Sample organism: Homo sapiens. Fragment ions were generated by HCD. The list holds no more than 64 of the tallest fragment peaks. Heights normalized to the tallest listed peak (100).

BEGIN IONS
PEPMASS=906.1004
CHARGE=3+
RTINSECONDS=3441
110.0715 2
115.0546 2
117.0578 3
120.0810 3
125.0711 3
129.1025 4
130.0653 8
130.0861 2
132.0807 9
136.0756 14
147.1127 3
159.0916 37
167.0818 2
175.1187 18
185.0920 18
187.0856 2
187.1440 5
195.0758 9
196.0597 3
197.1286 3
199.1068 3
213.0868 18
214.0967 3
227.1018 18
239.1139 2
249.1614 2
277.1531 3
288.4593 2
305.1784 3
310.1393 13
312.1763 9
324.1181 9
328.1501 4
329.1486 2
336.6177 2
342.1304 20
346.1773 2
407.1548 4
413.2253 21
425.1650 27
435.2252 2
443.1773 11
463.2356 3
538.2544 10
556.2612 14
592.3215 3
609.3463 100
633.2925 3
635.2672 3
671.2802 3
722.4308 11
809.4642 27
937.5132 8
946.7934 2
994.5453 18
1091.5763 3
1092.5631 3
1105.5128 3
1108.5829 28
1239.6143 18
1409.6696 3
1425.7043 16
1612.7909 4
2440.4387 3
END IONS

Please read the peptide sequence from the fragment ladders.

With m/z 906.1004 and charge 3+, the precursor has a neutral mass of 2715.279 Da.

y series | from C-terminus | start H2O + H+ (19.018):
y1 175.1187: +156.1009 = R
y2 312.1763: +137.0576 = H
y3 413.2253: +101.0490 = T
y5 609.3463: +196.1210 = a gap consistent with P + V
y6 722.4308: +113.0845 = L/I
y7 809.4642: +87.0334 = S
y8 937.5132: +128.0490 = Q
y9 994.5453: +57.0321 = G
y10 1108.5829: +114.0376 = N
y11 1239.6143: +131.0314 = M
y12 1425.7043: +186.0900 = W
Spacing between the final y ion and MH+: 1290.58 = a stretch of undetermined residues

Reading from the N-terminal end, the b series starts at a proton (1.007):
b2 213.0868: +212.0795 = a gap consistent with D + P
b3 342.1304: +129.0436 = E
b4 443.1773: +101.0469 = T
b5 556.2612: +113.0839 = L/I
b6 671.2802: +115.0190 = D
b(n) 1105.5128: +434.2326 = a stretch of undetermined residues

b 1105.5128 plus y 1425.7043 differs from the neutral mass plus two protons by 186.08 = W

What the steps support is [gap 212.0795]ETLD[gap 434.2326]WWMNGQSL[gap 196.1210]THR; they leave the rest open. L stands for leucine or isoleucine, which have the same mass.

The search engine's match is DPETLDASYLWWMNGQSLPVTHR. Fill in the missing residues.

DP accounts for the 212.0795 gap (calc. 212.080).
ASYL accounts for the 434.2326 gap (calc. 434.217).
PV accounts for the 196.1210 gap (calc. 196.121).
The peptide's calculated mass is 2715.275 Da.

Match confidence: near certain
Explained peaks: H immonium 110.0715, Y immonium 136.0756, W immonium 159.0916, y1 175.1187, a2 185.0920, b2-H2O 195.0758, internal-PV 197.1286, internal-PE-CO 199.1068, b2 213.0868, internal-PE 227.1018, internal-TH 239.1139, internal-YL-CO 249.1614, internal-YL 277.1531, y5²⁺ 305.1784, internal-PET-H2O 310.1393, y2 312.1763, b3-H2O 324.1181, internal-PET 328.1501, b3 342.1304, y3 413.2253, b4-H2O 425.1650, internal-ASYL 435.2252, b4 443.1773, internal-YLW 463.2356, b5-H2O 538.2544, b5 556.2612, y5-NH3 592.3215, y5 609.3463, b6 671.2802, y6 722.4308, y7 809.4642, y8 937.5132, y9 994.5453, b10 1105.5128, y10 1108.5829, y11 1239.6143, y12 1425.7043